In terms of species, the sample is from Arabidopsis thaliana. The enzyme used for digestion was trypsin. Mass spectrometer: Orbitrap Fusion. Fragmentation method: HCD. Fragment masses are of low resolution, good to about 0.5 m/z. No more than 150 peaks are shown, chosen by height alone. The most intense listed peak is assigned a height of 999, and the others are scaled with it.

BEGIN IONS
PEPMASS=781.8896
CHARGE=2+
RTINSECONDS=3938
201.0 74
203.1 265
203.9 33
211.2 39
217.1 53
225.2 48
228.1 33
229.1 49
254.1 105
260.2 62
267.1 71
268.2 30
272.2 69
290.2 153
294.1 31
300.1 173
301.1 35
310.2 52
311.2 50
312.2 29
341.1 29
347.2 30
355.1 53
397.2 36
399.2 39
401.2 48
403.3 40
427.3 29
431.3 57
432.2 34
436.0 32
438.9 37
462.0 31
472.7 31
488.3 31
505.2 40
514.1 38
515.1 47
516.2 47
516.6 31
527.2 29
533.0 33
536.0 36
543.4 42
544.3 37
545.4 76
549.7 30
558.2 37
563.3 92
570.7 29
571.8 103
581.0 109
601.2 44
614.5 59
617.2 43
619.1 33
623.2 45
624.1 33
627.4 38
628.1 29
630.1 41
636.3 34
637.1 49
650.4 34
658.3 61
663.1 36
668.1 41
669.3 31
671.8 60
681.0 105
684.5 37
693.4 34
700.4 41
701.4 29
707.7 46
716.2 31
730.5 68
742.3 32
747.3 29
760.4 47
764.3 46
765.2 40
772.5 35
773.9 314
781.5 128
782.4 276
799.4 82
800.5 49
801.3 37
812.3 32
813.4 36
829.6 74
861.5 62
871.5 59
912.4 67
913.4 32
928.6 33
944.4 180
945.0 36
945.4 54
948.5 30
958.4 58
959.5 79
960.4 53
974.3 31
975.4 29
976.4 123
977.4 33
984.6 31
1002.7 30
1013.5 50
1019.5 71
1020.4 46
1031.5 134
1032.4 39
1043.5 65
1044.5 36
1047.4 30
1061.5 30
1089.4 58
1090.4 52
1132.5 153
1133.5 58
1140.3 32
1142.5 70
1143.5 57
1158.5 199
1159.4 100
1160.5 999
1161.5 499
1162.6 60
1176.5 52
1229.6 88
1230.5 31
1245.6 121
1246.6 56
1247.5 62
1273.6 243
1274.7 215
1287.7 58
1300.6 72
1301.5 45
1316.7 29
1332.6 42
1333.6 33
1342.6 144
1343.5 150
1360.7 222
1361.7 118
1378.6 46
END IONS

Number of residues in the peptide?
The peptide has 14 residues.

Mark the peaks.
y2	203.1
y3	290.2
y9	1019.5
y10	1132.5
y12	1378.6
b3	300.1
b4	431.3
b6	700.4
b8	944.4
b9	1031.5
b10	1160.5
b10^2+	581.0
b11	1273.6
b12	1360.7
b9-18	1013.5
b10-18	1142.5
b12-18	1342.6
b12-17	1343.5
b12^2+ or y12-18^2+	681.0
y11-18 or a11	1245.6
prec-17^2+	773.9
y9 iso1	1020.4
b9 iso1	1032.4
y10 iso1	1133.5
b10 iso1	1161.5
b11 iso1	1274.7
b12 iso1	1361.7

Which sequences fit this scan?
ALDMIREDSELSAL, probability 99%

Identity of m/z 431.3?
What appears at m/z 431.3 is b4, namely the first 4 residues (ALDM), charge 1+.